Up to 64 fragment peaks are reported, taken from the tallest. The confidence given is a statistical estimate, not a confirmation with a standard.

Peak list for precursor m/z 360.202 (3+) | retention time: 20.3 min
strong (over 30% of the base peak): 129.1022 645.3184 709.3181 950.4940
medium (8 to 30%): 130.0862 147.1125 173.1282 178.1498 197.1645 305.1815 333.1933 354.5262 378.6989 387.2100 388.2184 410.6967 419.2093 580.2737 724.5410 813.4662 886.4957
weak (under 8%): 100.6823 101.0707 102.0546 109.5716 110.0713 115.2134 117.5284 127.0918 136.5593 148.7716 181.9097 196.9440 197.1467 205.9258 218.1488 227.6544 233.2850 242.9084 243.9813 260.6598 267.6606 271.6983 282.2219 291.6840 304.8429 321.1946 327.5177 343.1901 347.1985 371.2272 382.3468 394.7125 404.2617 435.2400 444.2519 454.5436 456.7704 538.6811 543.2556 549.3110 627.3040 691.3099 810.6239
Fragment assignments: 147.1125 is y1 +K | 218.1488 is y2 +A | 305.1815 is y3 +S | 580.2737 is y5 +QM(ox) | 709.3181 is y6 +E | 419.2093 is y7++ +K | 950.4940 is y8 +L | 129.1022 is y1-H2O | 130.0862 is y1-NH3 | 388.2184 is y4-CH4SO | 645.3184 is y6-CH4SO | 691.3099 is y6-H2O | 387.2100 is y7-CH4SO++ | 410.6967 is y7-NH3++ | 886.4957 is y8-CH4SO | 354.5262 is precursor-NH3+++ | 371.2272 is int. LKE | 101.0707 is imm. Q | 102.0546 is imm. E
Possible peptides:
#1 KLKEQM(ox)SAK | very strong
Modified residues: oxidation on M6
Matched intensity: 59%
Bonds covered: 7 of 8
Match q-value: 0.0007
Species: Homo sapiens
Measured neutral mass: 1077.584 Da
Order not fixed by the main ion series: Q5-M6

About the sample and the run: Organism(s): Homo sapiens. The sample: strain: Jurkat; material: cells; health: T-cell acute lymphoblastic leukemia; treatment: lysis with sodium deoxycholate; dose: 0.25% (w/v); extract: HLA class I immunoprecipitation (W6/32); fraction: pooled even fractions. Digestion: none; peptides measured without protease treatment. Recorded on Orbitrap Fusion Lumos.